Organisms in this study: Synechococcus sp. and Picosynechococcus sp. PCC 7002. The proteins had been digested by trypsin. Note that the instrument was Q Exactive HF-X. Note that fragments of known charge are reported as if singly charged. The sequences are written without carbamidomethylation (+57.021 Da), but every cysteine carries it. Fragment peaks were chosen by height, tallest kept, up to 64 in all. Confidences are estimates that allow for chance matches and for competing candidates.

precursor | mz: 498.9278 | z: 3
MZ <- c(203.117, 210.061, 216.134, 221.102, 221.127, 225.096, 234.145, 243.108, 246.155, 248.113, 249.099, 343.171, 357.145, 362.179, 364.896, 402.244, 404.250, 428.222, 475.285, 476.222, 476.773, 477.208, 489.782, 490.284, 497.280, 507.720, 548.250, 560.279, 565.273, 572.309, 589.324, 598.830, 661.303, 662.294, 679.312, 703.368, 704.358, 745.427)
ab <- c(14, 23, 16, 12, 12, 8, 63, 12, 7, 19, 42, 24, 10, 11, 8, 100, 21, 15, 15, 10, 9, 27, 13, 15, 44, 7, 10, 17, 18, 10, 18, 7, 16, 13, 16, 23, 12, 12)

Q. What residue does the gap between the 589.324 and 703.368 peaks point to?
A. Taking the difference yields 114.044, in agreement with asparagine (N), residue mass 114.043.

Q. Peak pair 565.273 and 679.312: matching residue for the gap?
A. A difference of 114.039 is observed; it matches asparagine (N), residue mass 114.043.

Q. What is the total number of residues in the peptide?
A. Number of residues: 14.

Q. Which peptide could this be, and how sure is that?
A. QHIDANLNNAGISK (0.99)

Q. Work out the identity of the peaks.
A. 234.15 (y2), 249.10 (b2-NH3), 477.21 (b4-NH3), 703.37 (y7), 404.25 (y4), 248.11 (b2-H2O), 589.32 (y6), 565.27 (b5), 661.30 (b6-H2O), 216.13 (y2-H2O), 679.31 (b6), 475.29 (y5), 662.29 (b6-NH3), 243.11 (int(NAG)), 362.18 (b3-NH3), 548.25 (b5-NH3), 476.22 (b4-H2O), 572.31 (y6-NH3)

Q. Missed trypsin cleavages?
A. Zero.